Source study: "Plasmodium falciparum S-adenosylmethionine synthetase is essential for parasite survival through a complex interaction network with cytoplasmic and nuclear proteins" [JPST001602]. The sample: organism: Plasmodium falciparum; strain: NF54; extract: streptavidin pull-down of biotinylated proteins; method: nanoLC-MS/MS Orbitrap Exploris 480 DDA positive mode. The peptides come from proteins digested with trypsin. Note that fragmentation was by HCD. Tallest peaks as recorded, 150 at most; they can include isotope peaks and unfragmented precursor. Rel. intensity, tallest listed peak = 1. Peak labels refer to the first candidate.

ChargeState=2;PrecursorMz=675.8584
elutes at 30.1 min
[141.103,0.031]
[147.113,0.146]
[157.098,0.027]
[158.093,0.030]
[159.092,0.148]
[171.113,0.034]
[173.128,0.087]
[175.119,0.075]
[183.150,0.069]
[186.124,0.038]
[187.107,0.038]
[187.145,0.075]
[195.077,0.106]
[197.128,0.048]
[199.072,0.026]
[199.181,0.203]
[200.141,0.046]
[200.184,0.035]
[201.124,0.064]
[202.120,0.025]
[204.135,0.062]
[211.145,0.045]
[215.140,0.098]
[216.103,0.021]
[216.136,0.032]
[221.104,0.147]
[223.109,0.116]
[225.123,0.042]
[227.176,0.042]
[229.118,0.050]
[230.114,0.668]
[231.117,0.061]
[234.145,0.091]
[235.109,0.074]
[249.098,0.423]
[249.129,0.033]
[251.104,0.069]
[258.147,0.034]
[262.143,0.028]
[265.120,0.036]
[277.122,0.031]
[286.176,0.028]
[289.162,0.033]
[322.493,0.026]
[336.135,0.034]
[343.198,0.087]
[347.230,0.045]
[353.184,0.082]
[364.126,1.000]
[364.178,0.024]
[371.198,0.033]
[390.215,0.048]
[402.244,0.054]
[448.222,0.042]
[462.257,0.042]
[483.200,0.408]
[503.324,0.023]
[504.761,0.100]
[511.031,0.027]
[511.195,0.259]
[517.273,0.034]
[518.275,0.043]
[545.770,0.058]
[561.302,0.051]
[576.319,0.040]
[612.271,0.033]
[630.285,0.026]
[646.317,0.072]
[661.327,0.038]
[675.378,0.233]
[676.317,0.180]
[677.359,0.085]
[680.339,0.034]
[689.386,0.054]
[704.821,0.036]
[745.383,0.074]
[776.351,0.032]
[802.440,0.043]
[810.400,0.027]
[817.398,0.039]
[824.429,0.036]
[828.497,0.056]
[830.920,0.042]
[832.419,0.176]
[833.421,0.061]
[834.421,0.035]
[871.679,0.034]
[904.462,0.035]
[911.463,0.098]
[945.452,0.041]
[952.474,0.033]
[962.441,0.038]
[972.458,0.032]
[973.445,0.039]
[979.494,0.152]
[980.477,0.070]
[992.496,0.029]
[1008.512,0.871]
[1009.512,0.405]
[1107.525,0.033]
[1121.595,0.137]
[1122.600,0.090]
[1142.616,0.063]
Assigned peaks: 175.119: y1, 289.162: y2, 824.429: y7, 911.463: y8, 1008.512: y9, 504.761: y9^2, 1121.595: y10, 561.302: y10^2, 230.114: b2, 343.198: b3, 158.093: y1-NH3, 202.120: a2, 231.117: b2 13C, 1009.512: y9 13C, 1122.600: y10 13C
Peptide call: TQLPSFTSLSNR (high)
Modified residues: none
Elemental formula: C58H95N17O20
Error: +6.2 ppm
Intensity explained: 28%
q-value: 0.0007
Order taken from the database: T1-Q2, F6-S10
Likely co-fragmented peptide: ELQFSVEDINR [z=2] - 402.244: y3, 517.273: y4, 646.317: y5, 745.383: y6, 832.419: y7